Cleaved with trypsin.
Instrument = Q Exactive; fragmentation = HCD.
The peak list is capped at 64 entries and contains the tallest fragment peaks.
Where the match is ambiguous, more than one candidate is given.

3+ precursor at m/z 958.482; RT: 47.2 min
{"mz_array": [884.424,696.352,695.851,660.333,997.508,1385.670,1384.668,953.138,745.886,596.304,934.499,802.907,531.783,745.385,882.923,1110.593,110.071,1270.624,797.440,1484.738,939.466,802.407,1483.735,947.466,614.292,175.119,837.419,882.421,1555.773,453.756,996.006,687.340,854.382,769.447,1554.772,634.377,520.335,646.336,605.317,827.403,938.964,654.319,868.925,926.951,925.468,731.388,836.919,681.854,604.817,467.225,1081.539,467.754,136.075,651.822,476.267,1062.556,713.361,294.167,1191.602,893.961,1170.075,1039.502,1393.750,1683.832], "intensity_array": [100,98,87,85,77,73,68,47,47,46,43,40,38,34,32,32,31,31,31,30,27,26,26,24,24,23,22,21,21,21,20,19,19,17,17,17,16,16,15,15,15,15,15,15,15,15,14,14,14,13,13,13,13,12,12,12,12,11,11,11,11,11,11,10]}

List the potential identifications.
HRLINYHQEQAVNC[Carbamidomethyl]LLGNVFYER - 0.99

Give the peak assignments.
imm(H) at 110.07, imm(Y) at 136.08, y1 at 175.12, b2 at 294.17, y3 at 467.23, b7^2 at 467.75, b4 at 520.34, b8^2 at 531.78, b9^2 at 596.30, y4 at 614.29, b5 at 634.38, b10-NH3^2 at 651.82, b10^2 at 660.33, b11-NH3^2 at 687.34, b11^2 at 695.85, b11^2 M+1 at 696.35, y5 at 713.36, b12^2 at 745.39, b12^2 M+1 at 745.89, a6 at 769.45, b6 at 797.44, b13^2 at 802.41, b13^2 M+1 at 802.91, y6 at 827.40, b14^2 at 882.42, b14^2 M+1 at 882.92, y7 at 884.42, b7 at 934.50, b15^2 at 938.96, b15^2 M+1 at 939.47, y8 at 997.51, b8 at 1062.56, y9 at 1110.59, b9 at 1191.60, y10 at 1270.62, y11 at 1384.67, y11 M+1 at 1385.67, y12 at 1483.74, y12 M+1 at 1484.74, y13 at 1554.77, y13 M+1 at 1555.77

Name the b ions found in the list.
b2, b4, b5, b6, b7, b8, b9, b10, b11, b12, b13, b14 and b15.